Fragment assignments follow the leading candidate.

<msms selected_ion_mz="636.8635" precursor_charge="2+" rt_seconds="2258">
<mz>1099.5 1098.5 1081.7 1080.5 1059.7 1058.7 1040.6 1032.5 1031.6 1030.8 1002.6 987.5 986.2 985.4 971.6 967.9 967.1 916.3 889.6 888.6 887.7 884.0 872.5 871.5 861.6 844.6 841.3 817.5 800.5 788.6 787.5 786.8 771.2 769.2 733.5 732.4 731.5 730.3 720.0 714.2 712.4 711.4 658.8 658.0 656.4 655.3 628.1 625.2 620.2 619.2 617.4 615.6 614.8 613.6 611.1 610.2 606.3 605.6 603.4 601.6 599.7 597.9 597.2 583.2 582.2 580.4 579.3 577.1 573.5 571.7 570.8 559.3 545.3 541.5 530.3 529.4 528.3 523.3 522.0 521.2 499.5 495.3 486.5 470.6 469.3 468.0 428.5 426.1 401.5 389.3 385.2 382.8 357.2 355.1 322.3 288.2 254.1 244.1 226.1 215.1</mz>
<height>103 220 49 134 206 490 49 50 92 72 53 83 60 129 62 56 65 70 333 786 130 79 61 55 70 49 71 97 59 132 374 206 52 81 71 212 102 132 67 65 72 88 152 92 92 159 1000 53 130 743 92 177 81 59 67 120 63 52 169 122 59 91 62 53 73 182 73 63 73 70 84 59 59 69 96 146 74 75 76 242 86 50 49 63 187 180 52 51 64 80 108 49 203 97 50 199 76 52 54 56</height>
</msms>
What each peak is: [(288.2, "y2"), (401.5, "y3"), (529.4, "y4"), (787.5, "y6"), (888.6, "y7"), (1058.7, "y9"), (580.4, "y10++"), (215.1, "b2"), (385.2, "b4"), (486.5, "b5"), (872.5, "b8"), (985.4, "b9"), (871.5, "y7-NH3"), (1040.6, "y9-H2O"), (254.1, "b3-H2O"), (357.2, "a4"), (628.1, "precursor-H2O++"), (788.6, "y6 isotope"), (889.6, "y7 isotope"), (1059.7, "y9 isotope")]
Potential peptides: {"ITGLTEEQLLR": 0.99}
Modified residues: none; Calculated monoisotopic mass: 1271.7085 Da; Matched intensity: 38%; Backbone bonds with an ion: 7 of 10; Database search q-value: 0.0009; Neutral mass: 1271.712 Da

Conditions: The study examines how salt (NaCl) concentration in the growth medium affects squalene metabolism in the thraustochytrid Thraustochytrium sp. ATCC 26185. Cells grown at 0 and 5 g/L NaCl were harvested at the point of highest specific squalene productivity and compared by fractionated proteomics. Sample details: organism: Thraustochytrium sp; strain: ATCC 26185; material: cells; treatment: NaCl 0 g/L. Proteins were subjected to digestion with trypsin. Fragmentation | CID. Fragment masses are of low resolution, good to about 0.5 m/z.